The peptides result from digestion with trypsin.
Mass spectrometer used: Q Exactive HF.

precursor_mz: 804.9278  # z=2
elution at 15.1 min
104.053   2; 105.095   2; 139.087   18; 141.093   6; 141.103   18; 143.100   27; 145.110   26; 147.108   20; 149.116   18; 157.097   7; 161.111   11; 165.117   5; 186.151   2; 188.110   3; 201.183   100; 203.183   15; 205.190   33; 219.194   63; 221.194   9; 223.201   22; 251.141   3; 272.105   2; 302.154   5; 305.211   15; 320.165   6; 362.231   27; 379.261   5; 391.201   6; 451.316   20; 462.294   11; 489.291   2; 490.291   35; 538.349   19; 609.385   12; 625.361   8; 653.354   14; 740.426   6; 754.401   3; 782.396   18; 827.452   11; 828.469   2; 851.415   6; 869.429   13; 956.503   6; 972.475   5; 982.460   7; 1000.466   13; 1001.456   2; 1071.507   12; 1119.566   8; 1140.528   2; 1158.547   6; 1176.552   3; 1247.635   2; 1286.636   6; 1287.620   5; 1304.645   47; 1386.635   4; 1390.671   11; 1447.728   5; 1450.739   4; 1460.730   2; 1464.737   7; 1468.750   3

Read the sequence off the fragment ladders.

A neutral mass of 1607.841 Da follows from the precursor at m/z 804.9278 with charge 2+.

The y series goes from the C-terminus, and its starting value is water plus a proton (19.018):
y1 451.316: +432.298 = K(+304.21)
y2 538.349: +87.033 = S
y3 609.385: +71.036 = A
y4 740.426: +131.041 = M
y5 827.452: +87.026 = S
y6 956.503: +129.051 = E
y7 1119.566: +163.063 = Y
y8 1247.635: +128.069 = Q
MH+ exceeds the last y ion by 361.21, corresponding to G with the terminal +304.21

We read the b series from the N-terminus, starting from a proton (1.007):
b1 362.231: +361.224 = G with the terminal +304.21
b2 490.291: +128.060 = Q
b3 653.354: +163.063 = Y
b4 782.396: +129.042 = E
b5 869.429: +87.033 = S
b6 1000.466: +131.037 = M
b7 1071.507: +71.041 = A
b8 1158.547: +87.040 = S
Difference between MH+ less water and the last b ion: 432.29 = K(+304.21)

Match = [iTRAQ8plex]-GQYESMASK[iTRAQ8plex], mass (calc.) = 1607.844 Da.

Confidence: very high, 99%
Fragment assignments: 451.316 y1; 538.349 y2; 609.385 y3; 740.426 y4; 827.452 y5; 956.503 y6; 1119.566 y7; 1247.635 y8; 362.231 b1; 490.291 b2; 653.354 b3; 782.396 b4; 869.429 b5; 1000.466 b6; 1071.507 b7; 1158.547 b8; 851.415 b5-H2O; 982.460 b6-H2O; 1140.528 b8-H2O; 462.294 a2; 625.361 a3; 754.401 a4; 972.475 a6; 104.053 imm(M); 305.211 whole tag